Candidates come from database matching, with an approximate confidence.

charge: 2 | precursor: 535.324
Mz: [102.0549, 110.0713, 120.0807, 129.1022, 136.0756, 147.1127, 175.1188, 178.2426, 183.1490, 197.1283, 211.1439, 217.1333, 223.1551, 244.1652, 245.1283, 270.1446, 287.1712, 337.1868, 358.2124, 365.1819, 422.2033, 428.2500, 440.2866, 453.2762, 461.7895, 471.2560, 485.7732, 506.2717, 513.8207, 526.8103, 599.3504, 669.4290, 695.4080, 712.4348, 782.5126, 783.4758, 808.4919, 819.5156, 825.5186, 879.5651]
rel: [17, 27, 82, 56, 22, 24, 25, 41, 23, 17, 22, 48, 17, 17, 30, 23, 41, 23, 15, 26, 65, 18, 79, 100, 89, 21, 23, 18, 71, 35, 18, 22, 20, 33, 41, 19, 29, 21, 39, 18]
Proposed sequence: FPLLK[+43.0058]PSPK [very low, 25%] or FPLLKPSPK[+43.0058] [very low, 5%]
What each peak is for the leading candidate: {"y1": 147.1127, "y2": 244.1652, "y4": 428.2500, "y5": 599.3504, "y6": 712.4348, "y7": 825.5186, "y8++": 461.7895, "b2": 245.1283, "b3": 358.2124, "y1-H2O": 129.1022, "y6-NH3": 695.4080, "y7-NH3": 808.4919, "y8-NH3++": 453.2762, "a2": 217.1333, "precursor-NH3++": 526.8103, "internal-PL-CO": 183.1490, "internal-PL": 211.1439, "imm. F": 120.0807}

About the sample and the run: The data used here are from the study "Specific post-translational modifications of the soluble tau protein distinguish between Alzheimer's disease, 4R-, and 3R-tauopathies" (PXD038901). The sample originates from Homo sapiens. Digestion of the proteins employed trypsin. Peptides were fragmented with HCD and the spectra were recorded on Orbitrap Fusion Lumos.